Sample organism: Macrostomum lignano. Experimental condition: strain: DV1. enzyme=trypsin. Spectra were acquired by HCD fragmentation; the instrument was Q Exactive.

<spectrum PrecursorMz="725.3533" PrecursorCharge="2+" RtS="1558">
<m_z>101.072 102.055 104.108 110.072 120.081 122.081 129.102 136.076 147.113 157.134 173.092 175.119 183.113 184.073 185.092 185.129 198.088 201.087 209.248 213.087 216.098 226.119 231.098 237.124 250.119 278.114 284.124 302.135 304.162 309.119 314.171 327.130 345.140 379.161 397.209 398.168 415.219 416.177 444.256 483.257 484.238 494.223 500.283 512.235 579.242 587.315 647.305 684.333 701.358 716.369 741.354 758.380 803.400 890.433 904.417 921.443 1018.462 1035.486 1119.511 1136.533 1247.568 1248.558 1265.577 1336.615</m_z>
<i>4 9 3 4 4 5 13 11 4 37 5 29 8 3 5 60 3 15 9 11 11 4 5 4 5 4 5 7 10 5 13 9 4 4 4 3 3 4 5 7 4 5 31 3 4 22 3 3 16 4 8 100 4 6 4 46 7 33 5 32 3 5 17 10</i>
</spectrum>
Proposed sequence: IAETNYGNSPVER
Estimated probability: 0.99
Also possible: none close
PTMs: none | Chemical formula: C61H96N18O23 | Calculated monoisotopic mass: 1448.6896 Da | Precursor error: +1.7 ppm | Explained intensity: 85% | Bonds covered: 11 of 12 | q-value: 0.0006 | Neutral mass: 1448.692 Da | Residues the ladder does not order: P10-V11
Fragment assignments:
mz,ion
758.380,y7
185.129,b2
921.443,y8
157.134,a2
1035.486,y9
1136.533,y10
500.283,y4
175.119,y1
587.315,y5
1265.577,y11
701.358,y6
201.087,int. AE
314.171,b3
136.076,imm(Y)
216.098,int. TN
213.087,int. ET-H2O
1336.615,y12
304.162,y2
102.055,imm(E)
327.130,int. ETN-H2O
741.354,y7-NH3
483.257,y4-NH3
302.135,int. AET
1018.462,y9-NH3
173.092,int. AE-CO
231.098,int. ET
1119.511,y10-NH3
185.092,int. SP
250.119,int. NY-CO
284.124,int. AET-H2O
1248.558,y11-NH3
278.114,int. NY
379.161,int. TNY
345.140,int. ETN
416.177,int. AETN
397.209,b4-H2O
904.417,y8-NH3
415.219,b4
684.333,y6-NH3
198.088,int. TN-H2O
512.235,b5-NH3
1247.568,y11-H2O